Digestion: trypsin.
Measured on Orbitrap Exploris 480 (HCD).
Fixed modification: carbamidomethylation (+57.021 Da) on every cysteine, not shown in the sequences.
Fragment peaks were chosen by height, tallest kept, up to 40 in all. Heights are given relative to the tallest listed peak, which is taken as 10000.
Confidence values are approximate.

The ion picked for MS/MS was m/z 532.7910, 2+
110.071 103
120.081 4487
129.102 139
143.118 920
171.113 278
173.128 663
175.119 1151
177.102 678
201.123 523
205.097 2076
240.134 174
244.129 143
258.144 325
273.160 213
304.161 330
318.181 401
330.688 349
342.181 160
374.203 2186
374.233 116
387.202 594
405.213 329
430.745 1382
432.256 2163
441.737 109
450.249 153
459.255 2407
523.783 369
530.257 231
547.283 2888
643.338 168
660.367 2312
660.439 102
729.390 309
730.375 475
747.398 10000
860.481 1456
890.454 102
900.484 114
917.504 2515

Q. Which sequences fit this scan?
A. FGISIDKER - 99%

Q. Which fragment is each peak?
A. 747.398 [y6], 120.081 [Imm-F], 547.283 [y4], 917.504 [y8], 459.255 [y8²⁺], 660.367 [y5], 374.203 [y6²⁺], 432.256 [y3], 205.097 [b2], 860.481 [y7], 430.745 [y7²⁺], 175.119 [y1], 143.118 [internal GI-CO], 177.102 [a2], 173.128 [internal IS-CO], 387.202 [b4-H2O], 201.123 [internal IS], 730.375 [y6-NH3], 318.181 [b3], 523.783 [precursor-H2O²⁺], 330.688 [y5²⁺], 304.161 [y2], 405.213 [b4], 258.144 [internal KE], 729.390 [y6-H2O], 171.113 [internal GI], 530.257 [y4-NH3], 240.134 [internal KE-H2O], 643.338 [y5-NH3], 450.249 [y8-H2O²⁺], 244.129 [internal DK], 900.484 [y8-NH3], 890.454 [b8]